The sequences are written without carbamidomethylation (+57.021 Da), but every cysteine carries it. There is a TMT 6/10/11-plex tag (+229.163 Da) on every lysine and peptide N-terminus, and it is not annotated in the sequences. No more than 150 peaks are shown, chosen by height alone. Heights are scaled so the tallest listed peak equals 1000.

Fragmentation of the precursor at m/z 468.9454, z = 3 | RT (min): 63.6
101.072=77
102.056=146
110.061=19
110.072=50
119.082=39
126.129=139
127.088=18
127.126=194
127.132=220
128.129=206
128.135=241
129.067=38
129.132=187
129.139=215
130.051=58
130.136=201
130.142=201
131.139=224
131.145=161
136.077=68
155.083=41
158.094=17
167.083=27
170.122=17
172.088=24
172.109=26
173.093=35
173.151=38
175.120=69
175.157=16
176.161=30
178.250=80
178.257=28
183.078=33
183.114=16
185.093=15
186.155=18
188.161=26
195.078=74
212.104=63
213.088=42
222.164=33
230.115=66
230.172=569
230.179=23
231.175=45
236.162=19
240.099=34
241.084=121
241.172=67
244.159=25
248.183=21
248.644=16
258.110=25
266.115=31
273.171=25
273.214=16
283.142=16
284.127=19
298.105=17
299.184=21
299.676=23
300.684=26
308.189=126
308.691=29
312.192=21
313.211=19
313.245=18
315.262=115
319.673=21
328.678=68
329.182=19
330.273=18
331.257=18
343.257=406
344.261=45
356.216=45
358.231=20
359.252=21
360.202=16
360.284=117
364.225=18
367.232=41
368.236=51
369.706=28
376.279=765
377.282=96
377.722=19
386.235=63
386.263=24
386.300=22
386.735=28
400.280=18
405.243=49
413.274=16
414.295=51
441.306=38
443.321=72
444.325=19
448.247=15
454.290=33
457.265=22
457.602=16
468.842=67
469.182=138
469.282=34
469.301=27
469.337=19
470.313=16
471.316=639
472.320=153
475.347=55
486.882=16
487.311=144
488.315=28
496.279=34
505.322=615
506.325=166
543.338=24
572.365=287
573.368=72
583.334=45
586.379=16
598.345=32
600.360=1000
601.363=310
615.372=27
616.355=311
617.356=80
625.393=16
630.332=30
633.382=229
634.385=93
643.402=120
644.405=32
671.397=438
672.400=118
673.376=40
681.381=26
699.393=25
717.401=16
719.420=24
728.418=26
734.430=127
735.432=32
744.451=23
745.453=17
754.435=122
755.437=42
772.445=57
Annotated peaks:
376.279	y1 +K
505.322	y2 +E
633.382	y3 +Q
734.430	y4 +T
343.257	b1 +L
471.316	b2 +Q
600.360	b3 +E
671.397	b4 +A
772.445	b5 +T
359.252	y1-NH3
487.311	y2-H2O
244.159	y2-H2O^2
615.372	y3-H2O
616.355	y3-NH3
308.189	y3-H2O^2
717.401	y4-NH3
454.290	b2-NH3
583.334	b3-NH3
754.435	b5-H2O
315.262	a1
443.321	a2
572.365	a3
643.402	a4
744.451	a5
155.083	int(AT-H2O)
173.093	int(AT)
212.104	int(TQ-H2O)
230.115	int(TQ)
240.099	int(QE-H2O)
258.110	int(QE)
101.072	Q immonium
102.056	E immonium
230.172	intact tag
126.129	reporter ion
127.126	reporter ion
127.132	reporter ion
128.129	reporter ion
128.135	reporter ion
129.132	reporter ion
129.139	reporter ion
130.136	reporter ion
130.142	reporter ion
131.139	reporter ion
131.145	reporter ion
231.175	intact tag+i
308.691	y3-H2O^2+i
344.261	b1+i
377.282	y1+i
444.325	a2+i
472.320	b2+i
488.315	y2-H2O+i
506.325	y2+i
573.368	a3+i
601.363	b3+i
617.356	y3-NH3+i
634.385	y3+i
644.405	a4+i
672.400	b4+i
735.432	y4+i
745.453	a5+i
755.437	b5-H2O+i
Candidates:
#1 LQEATQEK (confidence 99%)
PTMs: only the fixed ones
Chemical formula: C55[13C]8H107N13[15N]2O20
Precursor error: +8.4 ppm
Backbone bonds with an ion: 7 of 7
Protein match: DNA polymerase III PolC-type (polC, B8FYI4)
Protein's organism: Desulfitobacterium hafniense
Precursor neutral mass: 1403.814 Da
Stretches of unproven order: none

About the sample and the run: Origin (species): Desulfitobacterium hafniense DCB-2. Experimental condition: strain: DCB-2; material: cells; extract: OFF-Gel peptide fraction; fraction: 02. Cleavage enzyme: trypsin. Measured on Orbitrap Fusion Lumos (HCD).